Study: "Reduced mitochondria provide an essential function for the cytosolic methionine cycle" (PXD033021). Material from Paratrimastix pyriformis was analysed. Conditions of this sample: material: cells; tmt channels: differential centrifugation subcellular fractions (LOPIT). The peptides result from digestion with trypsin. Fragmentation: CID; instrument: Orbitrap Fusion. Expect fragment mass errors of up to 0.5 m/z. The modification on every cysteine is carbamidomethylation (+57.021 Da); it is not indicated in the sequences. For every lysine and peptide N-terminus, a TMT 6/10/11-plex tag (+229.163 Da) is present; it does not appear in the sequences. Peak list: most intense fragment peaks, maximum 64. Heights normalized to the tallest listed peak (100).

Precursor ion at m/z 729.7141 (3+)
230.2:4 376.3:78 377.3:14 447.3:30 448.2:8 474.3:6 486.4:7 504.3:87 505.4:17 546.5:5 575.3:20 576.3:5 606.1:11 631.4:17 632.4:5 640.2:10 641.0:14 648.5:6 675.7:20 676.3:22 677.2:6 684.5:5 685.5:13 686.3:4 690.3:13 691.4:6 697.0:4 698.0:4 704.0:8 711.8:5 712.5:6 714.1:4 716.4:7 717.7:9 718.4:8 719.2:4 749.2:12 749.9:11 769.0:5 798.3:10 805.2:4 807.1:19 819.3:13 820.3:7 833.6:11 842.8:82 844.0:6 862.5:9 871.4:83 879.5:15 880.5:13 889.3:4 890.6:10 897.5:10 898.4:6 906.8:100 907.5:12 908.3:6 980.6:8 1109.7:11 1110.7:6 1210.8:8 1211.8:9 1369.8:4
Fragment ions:
ion	m/z
y1	376.3
y2	447.3
y3	504.3
y4	575.3
y5	690.3
y7	890.6
b2	474.3
b4	716.4
b5	879.5
b6	980.6
b8(2+)	606.1
b11(2+)	749.2
b12(2+)	807.1
b13(2+)	842.8
b14(2+)	871.4
b15(2+)	906.8
y3-H2O	486.4
b9-H2O(2+)	640.2
b13-H2O(2+)	833.6
b15-H2O(2+)	897.5
y1 13C	377.3
y2 13C	448.2
y3 13C	505.4
y4 13C	576.3
y5 13C	691.4
Leading candidate: LMELYTETSAEDAGAK - very high
Formula: C89[13C]8H157N19[15N]2O33S
Theoretical neutral mass: 2186.1182 Da
Precursor error: +1.0 ppm
Intensity explained: 68%
Cleavages seen: 11 of 15
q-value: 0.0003
From protein: Small ribosomal subunit protein eS1 (PAPYR_7899, A0ABQ9YMN6)
Organism: Paratrimastix pyriformis
Measured neutral mass: 2186.120 Da
Order not shown by the fragments: L1-M2, E3-L4, E7-T8, A10-E11